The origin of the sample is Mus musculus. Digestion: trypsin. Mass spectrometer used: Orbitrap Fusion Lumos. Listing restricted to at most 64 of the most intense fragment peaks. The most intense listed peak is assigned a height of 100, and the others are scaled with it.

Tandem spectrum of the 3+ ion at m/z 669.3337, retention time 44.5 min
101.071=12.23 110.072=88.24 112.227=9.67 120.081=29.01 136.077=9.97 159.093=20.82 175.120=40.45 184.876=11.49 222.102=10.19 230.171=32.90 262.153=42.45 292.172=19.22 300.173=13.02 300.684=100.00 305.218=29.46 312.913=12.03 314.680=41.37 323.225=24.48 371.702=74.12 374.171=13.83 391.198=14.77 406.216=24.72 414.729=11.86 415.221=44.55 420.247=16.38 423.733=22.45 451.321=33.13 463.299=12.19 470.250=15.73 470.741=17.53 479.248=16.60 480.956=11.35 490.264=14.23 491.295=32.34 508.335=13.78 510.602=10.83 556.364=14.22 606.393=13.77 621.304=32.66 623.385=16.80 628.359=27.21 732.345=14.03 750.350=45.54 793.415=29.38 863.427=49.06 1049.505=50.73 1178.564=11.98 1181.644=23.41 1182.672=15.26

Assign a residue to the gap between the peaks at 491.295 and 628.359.
They sit 137.064 apart, and that matches histidine (H) (residue mass 137.059).

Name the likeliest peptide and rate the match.
(tmtpro)-WHNSQWLEMVESR, 0.99

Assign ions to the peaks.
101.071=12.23 [Q immonium] 110.072=88.24 [H immonium] 112.227=9.67 [unknown] 120.081=29.01 [unknown] 136.077=9.97 [unknown] 159.093=20.82 [W immonium] 175.120=40.45 [y1] 184.876=11.49 [unknown] 222.102=10.19 [unknown] 230.171=32.90 [unknown] 262.153=42.45 [y2] 292.172=19.22 [unknown] 300.173=13.02 [internal WL] 300.684=100.00 [unknown] 305.218=29.46 [tag ion] 312.913=12.03 [unknown] 314.680=41.37 [b2 2+] 323.225=24.48 [unknown] 371.702=74.12 [b3 2+] 374.171=13.83 [y3-NH3] 391.198=14.77 [y3] 406.216=24.72 [b4-H2O 2+] 414.729=11.86 [unknown] 415.221=44.55 [b4 2+] 420.247=16.38 [unknown] 423.733=22.45 [unknown] 451.321=33.13 [unknown] 463.299=12.19 [a1] 470.250=15.73 [b5-H2O 2+] 470.741=17.53 [b5-NH3 2+] 479.248=16.60 [b5 2+] 480.956=11.35 [unknown] 490.264=14.23 [y4] 491.295=32.34 [b1] 508.335=13.78 [unknown] 510.602=10.83 [unknown] 556.364=14.22 [unknown] 606.393=13.77 [unknown] 621.304=32.66 [y5] 623.385=16.80 [unknown] 628.359=27.21 [b2] 732.345=14.03 [y6-H2O] 750.350=45.54 [y6] 793.415=29.38 [unknown] 863.427=49.06 [y7] 1049.505=50.73 [y8] 1178.564=11.98 [unknown] 1181.644=23.41 [unknown] 1182.672=15.26 [unknown]

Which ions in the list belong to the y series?
y1, y2, y3, y4, y5, y6, y7 and y8.

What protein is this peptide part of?
Kinesin-associated protein 3 (Kifap3, P70188), residues 678 to 690.